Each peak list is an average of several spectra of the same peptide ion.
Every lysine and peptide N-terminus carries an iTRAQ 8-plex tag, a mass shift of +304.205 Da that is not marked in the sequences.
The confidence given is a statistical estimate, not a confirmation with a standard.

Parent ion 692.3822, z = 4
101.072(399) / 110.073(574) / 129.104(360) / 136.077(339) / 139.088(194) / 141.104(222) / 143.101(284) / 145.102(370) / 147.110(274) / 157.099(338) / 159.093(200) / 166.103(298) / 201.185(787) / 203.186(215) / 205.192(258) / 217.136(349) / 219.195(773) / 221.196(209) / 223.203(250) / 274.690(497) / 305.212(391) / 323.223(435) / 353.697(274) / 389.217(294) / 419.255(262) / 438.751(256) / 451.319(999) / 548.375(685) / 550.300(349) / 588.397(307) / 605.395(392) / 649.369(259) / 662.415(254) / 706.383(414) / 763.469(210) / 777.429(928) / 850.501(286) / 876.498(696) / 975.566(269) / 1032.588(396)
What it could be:
- NMVGAVVGVQPFGGEGLSGTGPK (prob. 99%)
Modified residues: only the fixed ones | Molecular formula: C108[13C]14H200N32[15N]2O36S | Calculated mass: 2765.4996 Da | Cleavages seen: 12 of 22 | Source protein: Bifunctional protein PutA (putA, P09546) | Order not shown by the fragments: G4-A5, V9-L17, G19-T20
Peak identities:
451.319	y1
777.429	b5
876.498	b6
548.375	y2
274.690	y2(2+)
101.072	Q immonium
1032.588	b8
605.395	y3
305.212	intact tag
129.104	int. VG-CO
550.300	b2
157.099	int. VG
850.501	y6
975.566	b7
419.255	b1
649.369	b3
763.469	y5

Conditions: Sample organism: Escherichia coli. The experiment used HCD for fragmentation.